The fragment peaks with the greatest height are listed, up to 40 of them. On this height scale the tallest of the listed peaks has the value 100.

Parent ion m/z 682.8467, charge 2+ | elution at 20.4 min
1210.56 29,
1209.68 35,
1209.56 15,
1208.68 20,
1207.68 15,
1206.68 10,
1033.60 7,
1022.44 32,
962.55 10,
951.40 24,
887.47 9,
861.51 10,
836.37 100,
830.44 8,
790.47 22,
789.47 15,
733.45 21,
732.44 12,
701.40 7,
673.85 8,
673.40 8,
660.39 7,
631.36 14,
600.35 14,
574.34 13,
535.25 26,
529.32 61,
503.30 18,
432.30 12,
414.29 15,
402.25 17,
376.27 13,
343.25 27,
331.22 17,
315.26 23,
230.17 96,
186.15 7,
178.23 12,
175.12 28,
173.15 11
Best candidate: [TMT6plex]-IAN[Deamidated]ATEGSSER
Certainty: very strong, 99%
Mods: a TMT 6/10/11-plex tag on the N-terminus and deamidation on N3 | Elemental formula: C52[13C]4H94N15[15N]O23 | Calculated mass: 1363.6782 Da | Matched intensity: 55% | Bonds covered: 8 of 10 | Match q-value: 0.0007 | Measured neutral mass: 1363.679 Da | Residues the ladder does not order: S8-E10
Peak assignments:
  175.12 y1
  230.17 intact tag
  315.26 a1
  343.25 b1
  414.29 b2
  529.32 b3
  535.25 y5
  600.35 b4
  701.40 b5
  830.44 b6
  836.37 y8
  887.47 b7
  951.40 y9
  1022.44 y10

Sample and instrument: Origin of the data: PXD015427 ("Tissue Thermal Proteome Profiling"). The sample was prepared from Rattus norvegicus. Digested with trypsin. These are HCD spectra acquired on Q Exactive.